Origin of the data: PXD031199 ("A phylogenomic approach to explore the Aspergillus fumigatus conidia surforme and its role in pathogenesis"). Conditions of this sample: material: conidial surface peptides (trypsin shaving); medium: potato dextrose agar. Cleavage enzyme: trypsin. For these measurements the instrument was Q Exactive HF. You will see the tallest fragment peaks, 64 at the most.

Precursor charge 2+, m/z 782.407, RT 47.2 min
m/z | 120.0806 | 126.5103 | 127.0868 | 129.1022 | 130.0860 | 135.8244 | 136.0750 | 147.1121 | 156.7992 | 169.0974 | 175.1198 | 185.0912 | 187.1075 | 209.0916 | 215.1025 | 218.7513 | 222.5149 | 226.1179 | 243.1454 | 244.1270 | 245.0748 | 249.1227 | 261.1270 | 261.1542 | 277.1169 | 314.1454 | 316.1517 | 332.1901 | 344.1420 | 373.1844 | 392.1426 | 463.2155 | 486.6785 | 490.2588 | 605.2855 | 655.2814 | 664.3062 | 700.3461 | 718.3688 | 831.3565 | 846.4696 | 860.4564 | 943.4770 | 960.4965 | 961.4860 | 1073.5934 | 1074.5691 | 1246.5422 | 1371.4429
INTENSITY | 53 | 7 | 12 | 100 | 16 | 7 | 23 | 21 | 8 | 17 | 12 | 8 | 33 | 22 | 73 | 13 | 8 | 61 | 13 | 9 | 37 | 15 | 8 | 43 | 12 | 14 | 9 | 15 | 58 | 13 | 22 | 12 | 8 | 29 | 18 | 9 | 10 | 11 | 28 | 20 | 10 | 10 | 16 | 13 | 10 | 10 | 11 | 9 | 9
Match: VDEFLNKLDGTANK
How sure: high, 99%
Modifications: none; Molecular formula: C68H110N18O24; Cleavages seen: 11 of 13; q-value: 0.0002; Order not fixed by the main ion series: V1-D2, G10-T11
Ions assigned:
imm(F)	120.0806
y1-H2O	129.1022
y1-NH3	130.0860
y1	147.1121
a2	187.1075
b2	215.1025
y2-H2O	243.1454
y2-NH3	244.1270
DE internal	245.0748
EF-CO internal	249.1227
y2	261.1542
EF internal	277.1169
a3	316.1517
y3	332.1901
b3	344.1420
DEF internal	392.1426
y5	490.2588
y6	605.2855
b13-H2O++	700.3461
y7	718.3688
y8	846.4696
y9-NH3	943.4770
y9	960.4965
y10	1073.5934